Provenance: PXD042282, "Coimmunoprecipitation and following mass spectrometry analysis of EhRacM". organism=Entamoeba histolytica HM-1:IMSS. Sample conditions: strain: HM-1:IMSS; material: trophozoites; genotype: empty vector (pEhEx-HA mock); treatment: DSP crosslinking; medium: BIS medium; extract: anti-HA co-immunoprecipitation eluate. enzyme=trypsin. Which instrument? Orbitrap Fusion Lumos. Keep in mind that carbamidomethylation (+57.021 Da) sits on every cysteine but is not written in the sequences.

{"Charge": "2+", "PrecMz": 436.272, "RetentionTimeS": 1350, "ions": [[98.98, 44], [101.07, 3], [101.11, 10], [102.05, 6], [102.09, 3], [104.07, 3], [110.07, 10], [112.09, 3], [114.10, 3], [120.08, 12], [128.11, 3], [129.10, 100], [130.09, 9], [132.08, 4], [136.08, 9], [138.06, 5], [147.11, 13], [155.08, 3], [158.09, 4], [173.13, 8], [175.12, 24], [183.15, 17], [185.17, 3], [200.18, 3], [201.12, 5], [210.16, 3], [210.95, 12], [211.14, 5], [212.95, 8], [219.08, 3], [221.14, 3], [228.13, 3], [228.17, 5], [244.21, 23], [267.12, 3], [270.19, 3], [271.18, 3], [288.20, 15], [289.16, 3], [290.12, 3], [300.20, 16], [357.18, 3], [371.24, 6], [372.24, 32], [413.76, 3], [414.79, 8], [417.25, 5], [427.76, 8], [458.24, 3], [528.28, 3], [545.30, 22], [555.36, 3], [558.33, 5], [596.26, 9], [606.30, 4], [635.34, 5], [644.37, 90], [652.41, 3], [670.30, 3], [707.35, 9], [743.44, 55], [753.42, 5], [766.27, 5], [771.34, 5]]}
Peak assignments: 175.12 y(1) +R | 288.20 y(2) +L | 417.25 y(3) +E | 545.30 y(4) +Q | 644.37 y(5) +V | 743.44 y(6) +V | 228.17 b(2) +KV | 158.09 y(1)-NH3 | 270.19 y(2)-H2O | 271.18 y(2)-NH3 | 528.28 y(4)-NH3 | 210.16 b(2)-H2O | 211.14 b(2)-NH3 | 101.11 a(1) | 200.18 a(2) | 427.76 precursor-NH3^2+ | 357.18 int. VQE | 101.07 imm(Q) | 102.05 imm(E) | 112.09 imm(R-NH3)
Rank 1: KVVQELR
Probability correct: 99%
Modified residues: none
Calculated mass: 870.5287 Da
Intensity explained: 38%
Protein: Uncharacterized protein (EHI_148240, C4LSZ4)
Organism: Entamoeba histolytica